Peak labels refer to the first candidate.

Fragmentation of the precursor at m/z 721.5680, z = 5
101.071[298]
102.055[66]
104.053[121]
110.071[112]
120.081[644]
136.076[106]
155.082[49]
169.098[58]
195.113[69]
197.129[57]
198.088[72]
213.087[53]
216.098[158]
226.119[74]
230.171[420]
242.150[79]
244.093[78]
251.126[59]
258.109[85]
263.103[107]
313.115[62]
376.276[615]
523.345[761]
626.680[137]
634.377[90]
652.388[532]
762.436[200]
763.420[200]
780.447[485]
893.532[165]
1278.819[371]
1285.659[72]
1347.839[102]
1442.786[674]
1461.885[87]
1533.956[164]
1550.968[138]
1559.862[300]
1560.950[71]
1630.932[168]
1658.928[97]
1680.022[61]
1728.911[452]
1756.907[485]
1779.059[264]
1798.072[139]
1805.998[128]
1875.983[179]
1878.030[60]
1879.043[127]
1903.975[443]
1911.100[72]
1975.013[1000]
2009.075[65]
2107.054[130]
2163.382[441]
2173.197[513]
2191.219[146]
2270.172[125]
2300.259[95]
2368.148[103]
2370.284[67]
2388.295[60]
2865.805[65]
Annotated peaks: 376.276 y1, 523.345 y2, 652.388 y3, 780.447 y4, 893.532 y5, 1756.907 b10, 1903.975 b11, 1975.013 b12, 2368.148 b15, 634.377 y3-H2O, 762.436 y4-H2O, 763.420 y4-NH3, 1278.819 b7-H3PO4, 1559.862 b9-H3PO4, 1658.928 b10-H3PO4, 1805.998 b11-H3PO4, 2270.172 b15-H3PO4, 1728.911 a10, 1875.983 a11, 198.088 internal QS-H2O, 216.098 internal QS, 226.119 internal PQ, 242.150 internal QI, 244.093 internal DQ, 258.109 internal QE, 263.103 internal FD, 101.071 Q immonium, 102.055 E immonium, 104.053 M immonium, 120.081 F immonium, 230.171 tag ion
Peptide: (+229.16)-K(+229.16)RPQRAT(+79.97)S(+79.97)NVFAMFDQSQIQEFK(+229.16), confident, 99%
PTMs: a TMT 6/10/11-plex tag on the N-terminus, a TMT 6/10/11-plex tag on K1, phosphorylation on T7, phosphorylation on S8 and a TMT 6/10/11-plex tag on K23
Molecular formula: C145[13C]12H252N39[15N]3O48P2S
Calculated mass: 3602.8079 Da
Precursor mass error: -1.2 ppm
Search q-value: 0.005
Residues whose order the peaks leave open: K1-V10, M13-D15, Q16-Q18

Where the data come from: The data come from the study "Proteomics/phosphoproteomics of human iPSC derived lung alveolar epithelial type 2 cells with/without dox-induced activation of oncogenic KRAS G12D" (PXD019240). The sample under study is from Homo sapiens. Sample details: strain: iPSC line with NKX2-1 GFP and SFTPC tdTomato reporters; material: iPSC-derived alveolar epithelial type 2 cells; genotype: doxycycline-inducible KRAS G12D in AAVS1; extract: phosphopeptide enrichment; tmt mix: doxycycline vs vehicle. Protein cleavage by trypsin. Acquisition was done on Q Exactive HF-X. Fragment peaks have been charge-reduced to 1+ wherever their charge could be determined.